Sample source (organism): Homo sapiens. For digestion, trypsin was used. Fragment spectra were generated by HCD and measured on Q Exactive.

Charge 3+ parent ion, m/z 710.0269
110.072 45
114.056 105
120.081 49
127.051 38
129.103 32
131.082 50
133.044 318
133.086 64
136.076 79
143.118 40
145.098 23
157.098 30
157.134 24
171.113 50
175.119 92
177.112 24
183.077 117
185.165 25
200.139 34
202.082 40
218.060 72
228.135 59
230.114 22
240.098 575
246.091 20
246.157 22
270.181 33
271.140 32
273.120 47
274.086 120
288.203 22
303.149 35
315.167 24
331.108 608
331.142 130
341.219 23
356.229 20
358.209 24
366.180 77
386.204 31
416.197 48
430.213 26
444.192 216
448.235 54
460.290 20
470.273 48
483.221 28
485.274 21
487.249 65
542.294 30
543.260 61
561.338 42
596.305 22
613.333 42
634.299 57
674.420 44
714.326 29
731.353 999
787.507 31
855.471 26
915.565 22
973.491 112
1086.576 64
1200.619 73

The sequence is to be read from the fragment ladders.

The neutral mass of the precursor (m/z 710.0269, 3+) is 2127.059 Da.

From the C-terminus, the y series, with water plus one proton (19.018) as its origin:
y1 175.119: +156.101 = R
y2 288.203: +113.084 = L/I
y3 448.235: +160.032 = C(+57.02)
y(n) 634.299: +186.064 = a gap, perhaps W, or A + D, or E + G
y(n) 731.353: +97.054 = P
y(n) 973.491: +242.138 = a gap, perhaps E + L/I, or K + N
y(n) 1086.576: +113.085 = L/I
y(n) 1200.619: +114.043 = N
Last y ion to whole peptide (MH+): 927.45 = an unread stretch

b series, read from the N-terminus, starting from a proton (1.007):
b1 114.056: +113.049 = A with the terminal +42.01
b2 274.086: +160.030 = C(+57.02)
b3 331.108: +57.022 = G
b4 444.192: +113.084 = L/I
b5 543.260: +99.068 = V

Joining the ladders at b 543.260 and y 1200.619: 385.19 = an unread stretch

From these steps alone: (+42.01)-AC(+57.02)GLV<385.19>NL<242.138>P<186.064>C(+57.02)LR. Each L may be isoleucine.

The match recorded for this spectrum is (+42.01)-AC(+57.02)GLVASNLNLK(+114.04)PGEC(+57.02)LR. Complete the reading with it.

ASNL weighs 385.196, for the gap of 385.19.
K(+114.04) weighs 242.138, for the gap of 242.138.
GE weighs 186.064, for the gap of 186.064.
Calculated mass 2127.056 Da; observed 2127.059 Da.

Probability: 99%
Fragment matches: 731.353 [y6]; 331.108 [b3]; 133.044 [immonium C(cam)]; 444.192 [b4]; 331.142 [internal C(+57.02)GL]; 274.086 [b2]; 973.491 [y7]; 114.056 [b1]; 175.119 [y1]; 366.180 [y6^2]; 1200.619 [y9]; 218.060 [internal C(+57.02)G]; 487.249 [y7^2]; 1086.576 [y8]; 543.260 [b5]; 228.135 [internal NL]; 634.299 [y5]; 448.235 [y3]; 171.113 [internal GL]; 470.273 [internal NLK(+114.04)]; 416.197 [a4]; 273.120 [internal ASN]; 143.118 [internal GL-CO]; 202.082 [internal SN]; 200.139 [internal NL-CO]; 270.181 [internal GLV]; 386.204 [internal ASNL]; 714.326 [y6-NH3]; 430.213 [internal C(+57.02)GLV]; 315.167 [internal SNL]; 341.219 [internal LNL]; 288.203 [y2]; 246.091 [a2]; 356.229 [internal LK(+114.04)]